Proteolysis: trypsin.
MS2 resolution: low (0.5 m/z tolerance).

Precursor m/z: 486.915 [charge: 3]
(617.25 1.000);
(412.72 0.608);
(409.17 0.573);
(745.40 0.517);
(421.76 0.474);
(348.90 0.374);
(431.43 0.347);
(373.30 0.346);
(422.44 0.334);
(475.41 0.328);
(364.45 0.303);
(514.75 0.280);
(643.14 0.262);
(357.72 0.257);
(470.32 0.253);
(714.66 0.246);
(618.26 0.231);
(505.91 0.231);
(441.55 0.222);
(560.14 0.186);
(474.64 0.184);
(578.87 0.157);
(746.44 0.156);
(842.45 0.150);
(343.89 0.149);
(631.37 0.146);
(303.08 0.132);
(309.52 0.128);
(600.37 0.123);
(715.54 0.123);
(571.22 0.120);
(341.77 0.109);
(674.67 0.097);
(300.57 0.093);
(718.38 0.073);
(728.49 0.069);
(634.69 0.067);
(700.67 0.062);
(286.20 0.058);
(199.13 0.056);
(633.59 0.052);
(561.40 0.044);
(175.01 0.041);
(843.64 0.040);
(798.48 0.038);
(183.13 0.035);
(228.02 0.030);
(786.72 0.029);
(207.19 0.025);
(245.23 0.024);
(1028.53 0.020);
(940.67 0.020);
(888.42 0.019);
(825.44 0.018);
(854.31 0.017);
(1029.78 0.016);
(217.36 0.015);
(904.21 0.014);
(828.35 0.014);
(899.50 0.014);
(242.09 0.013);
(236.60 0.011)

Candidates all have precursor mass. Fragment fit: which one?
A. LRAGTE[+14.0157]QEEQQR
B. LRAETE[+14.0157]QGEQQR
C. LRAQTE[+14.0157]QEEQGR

Pick B, LRAETE[+14.0157]QGEQQR.

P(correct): 90%
Peak labels:
* 617.25 = y5
* 412.72 = b7-H2O++
* 745.40 = y6
* 421.76 = b7++
* 348.90 = b6-H2O++
* 431.43 = y3
* 373.30 = y6++
* 514.75 = b9++
* 643.14 = b11++
* 357.72 = b6++
* 470.32 = b4
* 714.66 = b6
* 618.26 = y5 isotope
* 505.91 = b9-H2O++
* 441.55 = b8-H2O++
* 560.14 = y9++ or y4
* 578.87 = b10++
* 746.44 = y6 isotope
* 842.45 = b7
* 303.08 = y2
* 309.52 = y5++
* 600.37 = y5-NH3
* 715.54 = b6 isotope
* 571.22 = b5
* 175.01 = y1
* 843.64 = b7 isotope
* 1028.53 = b9
* 888.42 = y7
* 899.50 = b8